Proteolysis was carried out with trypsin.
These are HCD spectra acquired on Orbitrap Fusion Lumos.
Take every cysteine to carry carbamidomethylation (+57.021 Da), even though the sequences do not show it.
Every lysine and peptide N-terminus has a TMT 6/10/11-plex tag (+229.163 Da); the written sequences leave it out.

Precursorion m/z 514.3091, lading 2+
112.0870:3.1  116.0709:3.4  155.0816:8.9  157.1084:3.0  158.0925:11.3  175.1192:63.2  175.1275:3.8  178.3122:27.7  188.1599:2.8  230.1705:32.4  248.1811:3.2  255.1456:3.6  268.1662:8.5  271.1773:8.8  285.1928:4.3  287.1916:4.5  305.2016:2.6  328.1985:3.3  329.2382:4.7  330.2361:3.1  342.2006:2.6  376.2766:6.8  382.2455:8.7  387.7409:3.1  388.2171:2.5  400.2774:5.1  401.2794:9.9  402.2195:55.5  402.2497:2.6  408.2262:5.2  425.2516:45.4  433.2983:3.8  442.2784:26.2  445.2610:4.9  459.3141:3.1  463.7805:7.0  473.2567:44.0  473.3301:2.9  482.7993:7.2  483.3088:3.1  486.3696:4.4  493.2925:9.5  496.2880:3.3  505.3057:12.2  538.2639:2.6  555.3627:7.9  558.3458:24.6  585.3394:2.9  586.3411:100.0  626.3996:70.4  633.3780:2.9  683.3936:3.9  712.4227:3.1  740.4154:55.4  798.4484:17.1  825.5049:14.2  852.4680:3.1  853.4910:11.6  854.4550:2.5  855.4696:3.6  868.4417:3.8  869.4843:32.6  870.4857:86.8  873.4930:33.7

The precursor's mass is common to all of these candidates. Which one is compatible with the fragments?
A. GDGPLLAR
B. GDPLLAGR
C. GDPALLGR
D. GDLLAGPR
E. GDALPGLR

E = GDALPGLR. For the b and y ions, the match counts are 6 for A, 5 for B, 6 for C, 5 for D and 10 for E.

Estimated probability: 99%
Annotation: 112.0870 (immonium R-NH3), 155.0816 (internal PG), 157.1084 (y1-H2O), 158.0925 (y1-NH3), 175.1192 (y1), 230.1705 (intact tag), 268.1662 (internal LPG), 271.1773 (y2-NH3), 287.1916 (b1), 328.1985 (y3-NH3), 402.2195 (b2), 425.2516 (y4-NH3), 442.2784 (y4), 445.2610 (a3), 473.2567 (b3), 505.3057 (prec-H2O++), 555.3627 (y5), 558.3458 (a4), 586.3411 (b4), 626.3996 (y6), 683.3936 (b5), 712.4227 (a6), 740.4154 (b6)